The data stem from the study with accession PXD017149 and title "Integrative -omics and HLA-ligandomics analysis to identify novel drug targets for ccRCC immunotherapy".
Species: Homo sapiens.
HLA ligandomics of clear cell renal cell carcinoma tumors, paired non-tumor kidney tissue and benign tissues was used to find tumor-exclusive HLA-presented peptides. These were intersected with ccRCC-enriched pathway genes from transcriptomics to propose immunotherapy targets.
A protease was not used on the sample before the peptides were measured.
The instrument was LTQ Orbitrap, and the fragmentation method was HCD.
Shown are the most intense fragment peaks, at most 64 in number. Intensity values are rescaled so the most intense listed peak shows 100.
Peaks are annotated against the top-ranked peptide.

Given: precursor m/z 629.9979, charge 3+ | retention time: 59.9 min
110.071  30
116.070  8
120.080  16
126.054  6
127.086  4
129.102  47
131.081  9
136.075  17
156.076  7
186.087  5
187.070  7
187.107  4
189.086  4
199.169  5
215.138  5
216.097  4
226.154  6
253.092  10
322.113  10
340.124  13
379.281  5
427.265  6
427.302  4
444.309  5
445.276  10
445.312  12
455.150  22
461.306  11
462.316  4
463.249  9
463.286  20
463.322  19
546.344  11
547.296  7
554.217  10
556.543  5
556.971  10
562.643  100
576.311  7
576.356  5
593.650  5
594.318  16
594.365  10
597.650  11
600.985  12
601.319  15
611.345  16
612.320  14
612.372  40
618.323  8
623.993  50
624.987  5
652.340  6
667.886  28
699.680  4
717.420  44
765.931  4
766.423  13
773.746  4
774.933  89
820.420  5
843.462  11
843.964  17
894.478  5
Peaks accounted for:
mz,ion
562.64,y14^3
774.93,y13^2
623.99,p-H2O^3
717.42,y12^2
110.07,imm H
667.89,y11^2
455.15,b4
136.08,imm Y
843.96,y14^2 M+1
611.35,y10^2
601.32,y15^3 M+1
766.42,y13-NH3^2
340.12,b3
600.99,y15^3
843.46,y14^2
322.11,b3-H2O
554.22,b5
547.30,y9^2
652.34,y6
765.93,y13-H2O^2
Assignment: SDHDVIKWVRYIGRSG, probability 90%
Modified residues: none
Elemental formula: C84H130N26O24
Mass error: -1.7 ppm
Share of listed intensity explained: 55%
Bonds covered: 8 of 15
From protein: AP-2 complex subunit mu (AP2M1, Q96CW1)
Location: 414-429
Observed mass: 1886.972 Da